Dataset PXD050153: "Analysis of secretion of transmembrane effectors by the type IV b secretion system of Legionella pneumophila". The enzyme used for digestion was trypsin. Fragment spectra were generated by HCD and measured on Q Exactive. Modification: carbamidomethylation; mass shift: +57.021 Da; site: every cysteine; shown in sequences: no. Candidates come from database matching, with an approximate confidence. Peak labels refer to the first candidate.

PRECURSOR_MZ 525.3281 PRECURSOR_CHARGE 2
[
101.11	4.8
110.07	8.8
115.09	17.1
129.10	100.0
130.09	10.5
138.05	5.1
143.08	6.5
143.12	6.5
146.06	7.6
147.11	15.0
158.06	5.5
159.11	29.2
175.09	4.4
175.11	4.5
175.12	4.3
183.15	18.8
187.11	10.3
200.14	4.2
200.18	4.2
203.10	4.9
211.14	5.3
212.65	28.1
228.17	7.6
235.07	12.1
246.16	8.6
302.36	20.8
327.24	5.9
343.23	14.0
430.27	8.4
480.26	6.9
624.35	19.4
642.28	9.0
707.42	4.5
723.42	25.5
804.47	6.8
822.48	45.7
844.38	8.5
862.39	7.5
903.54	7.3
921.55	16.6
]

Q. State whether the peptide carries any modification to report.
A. None.

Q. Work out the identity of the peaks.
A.
ion	m/z
a1+	101.11
imm(H)	110.07
y1-H2O+	129.10
y1-NH3+	130.09
y1+	147.11
a2+	200.18
b2-NH3+	211.14
b2+	228.17
b3+	327.24
y3+	343.23
y4+	430.27
y6+	624.35
b7+	707.42
y7+	723.42
b8+	804.47
y8+	822.48
b9+	903.54
y9+	921.55

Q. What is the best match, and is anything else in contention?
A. KVVVGHSPVK, very strong, 99%

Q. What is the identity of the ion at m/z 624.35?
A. m/z 624.35: y6+, the last 6 residues (GHSPVK), charge 1+.

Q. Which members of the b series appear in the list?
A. b2, b3, b7, b8 and b9.

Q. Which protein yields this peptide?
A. SPOR domain-containing protein (JBJ86_01950, A0AAN5PH53), residues 221 to 230; the same sequence is also encoded elsewhere (other genes: 5).

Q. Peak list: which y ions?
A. y1, y3, y4, y6, y7, y8 and y9.